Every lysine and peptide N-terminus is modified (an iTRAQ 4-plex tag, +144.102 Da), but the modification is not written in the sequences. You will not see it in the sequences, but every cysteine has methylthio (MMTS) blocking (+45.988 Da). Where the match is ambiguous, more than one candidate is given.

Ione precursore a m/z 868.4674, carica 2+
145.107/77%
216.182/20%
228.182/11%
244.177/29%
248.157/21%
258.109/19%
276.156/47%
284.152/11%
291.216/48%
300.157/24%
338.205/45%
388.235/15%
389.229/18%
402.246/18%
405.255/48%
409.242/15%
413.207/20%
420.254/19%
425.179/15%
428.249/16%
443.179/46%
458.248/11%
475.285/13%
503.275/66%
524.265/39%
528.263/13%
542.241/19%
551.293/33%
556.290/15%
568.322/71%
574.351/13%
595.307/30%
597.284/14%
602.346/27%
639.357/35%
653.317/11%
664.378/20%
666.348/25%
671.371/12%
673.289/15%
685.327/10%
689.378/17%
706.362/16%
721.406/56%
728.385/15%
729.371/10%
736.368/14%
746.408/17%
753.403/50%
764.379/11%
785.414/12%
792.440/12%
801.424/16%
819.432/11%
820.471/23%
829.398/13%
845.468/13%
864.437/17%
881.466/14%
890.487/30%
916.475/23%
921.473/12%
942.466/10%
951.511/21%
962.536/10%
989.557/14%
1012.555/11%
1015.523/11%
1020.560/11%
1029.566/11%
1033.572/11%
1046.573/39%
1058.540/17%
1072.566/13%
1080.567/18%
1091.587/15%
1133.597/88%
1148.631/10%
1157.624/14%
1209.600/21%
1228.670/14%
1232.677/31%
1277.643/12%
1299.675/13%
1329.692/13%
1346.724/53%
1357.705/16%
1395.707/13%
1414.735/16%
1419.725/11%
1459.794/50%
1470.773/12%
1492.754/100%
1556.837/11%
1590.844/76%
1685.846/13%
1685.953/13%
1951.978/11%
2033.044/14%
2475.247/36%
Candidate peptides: {"VPSVEEMVGLMEK": "99%"}
Chemical formula: C70[13C]6H130N16[15N]2O23S2; Error: +3.6 ppm; Share of listed intensity explained: 22%; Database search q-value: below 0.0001; Protein match: 5-methyltetrahydropteroyltriglutamate--homocysteine methyltransferase (metE, B5ELU7); Organism: Acidithiobacillus ferrooxidans; Order taken from the database: S3-V4
Annotation: a1 (216.182), b1 (244.177), y1 (291.216), y2-H2O (402.246), y2 (420.254), y3 (551.293), y4 (664.378), internal PSVEEM (673.289), y5 (721.406), b6 (785.414), y6 (820.471), b7 (916.475), y7 (951.511), b8 (1015.523), b9 (1072.566), y8 (1080.567), y9 (1209.600), y11 (1395.707), y12 (1492.754)
Apparently also in the isolation window: MINVSGVALGMIETR/2 at m/z 867.97, with b3 (503.275), b4 (602.346), b5 (689.378), b7 (845.468), y10 (1046.573), y11 (1133.597), y14 (1459.794)

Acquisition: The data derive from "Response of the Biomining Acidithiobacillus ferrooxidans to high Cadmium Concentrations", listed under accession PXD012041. The biological source of the sample is Acidithiobacillus ferrooxidans ATCC 53993. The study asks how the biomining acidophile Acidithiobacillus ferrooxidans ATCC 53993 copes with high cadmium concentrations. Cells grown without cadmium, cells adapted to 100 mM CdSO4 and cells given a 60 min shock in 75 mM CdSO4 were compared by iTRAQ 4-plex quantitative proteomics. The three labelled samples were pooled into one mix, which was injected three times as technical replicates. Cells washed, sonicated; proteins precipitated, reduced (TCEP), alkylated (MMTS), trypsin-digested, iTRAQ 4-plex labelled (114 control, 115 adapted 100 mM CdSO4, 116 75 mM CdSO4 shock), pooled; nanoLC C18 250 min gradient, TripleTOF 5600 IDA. The sample: strain: ATCC 53993; material: cells; itraq mix: control (114), adapted to 100 mM CdSO4 (115), 60 min shock in 75 mM CdSO4 (116). Digestion: trypsin. Instrument = TripleTOF 5600.